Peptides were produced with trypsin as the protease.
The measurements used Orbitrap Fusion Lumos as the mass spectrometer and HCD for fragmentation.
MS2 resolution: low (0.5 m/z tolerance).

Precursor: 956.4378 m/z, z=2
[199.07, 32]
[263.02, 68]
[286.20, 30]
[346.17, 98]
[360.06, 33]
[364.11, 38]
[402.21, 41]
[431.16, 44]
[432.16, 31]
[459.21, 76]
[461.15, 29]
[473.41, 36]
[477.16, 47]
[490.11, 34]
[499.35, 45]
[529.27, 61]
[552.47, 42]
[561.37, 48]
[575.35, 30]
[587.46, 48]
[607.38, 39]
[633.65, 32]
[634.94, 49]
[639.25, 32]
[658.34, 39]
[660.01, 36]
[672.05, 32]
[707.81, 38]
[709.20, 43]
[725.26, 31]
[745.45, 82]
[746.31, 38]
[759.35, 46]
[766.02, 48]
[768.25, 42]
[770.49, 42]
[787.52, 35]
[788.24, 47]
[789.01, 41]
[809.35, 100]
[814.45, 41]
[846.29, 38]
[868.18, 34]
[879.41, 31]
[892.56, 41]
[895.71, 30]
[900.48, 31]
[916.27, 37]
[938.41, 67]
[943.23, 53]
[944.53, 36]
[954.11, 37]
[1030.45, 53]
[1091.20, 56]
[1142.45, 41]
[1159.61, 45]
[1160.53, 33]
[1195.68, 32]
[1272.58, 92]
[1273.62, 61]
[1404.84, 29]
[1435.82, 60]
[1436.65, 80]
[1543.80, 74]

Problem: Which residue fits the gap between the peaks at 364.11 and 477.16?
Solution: gap=113.05; residue=leucine or isoleucine (L/I); residue mass=113.08

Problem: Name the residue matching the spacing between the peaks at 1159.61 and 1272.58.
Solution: The gap is 112.97, which matches leucine or isoleucine (L/I), residue mass 113.08.

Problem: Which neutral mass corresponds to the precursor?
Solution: Neutral mass: 1910.861 Da; formula: (m/z − 1.00728) × 2.

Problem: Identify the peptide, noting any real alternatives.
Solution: {"M[Oxidation]DTIYLENGAVDTYYK": 0.99}

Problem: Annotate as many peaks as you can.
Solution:
mz,ion
788.24,y6
916.27,y8
1030.45,y9
1159.61,y10
1272.58,y11
1435.82,y12
263.02,b2
364.11,b3
477.16,b4
459.21,b4-H2O or y8²⁺
1160.53,y10+i
1273.62,y11+i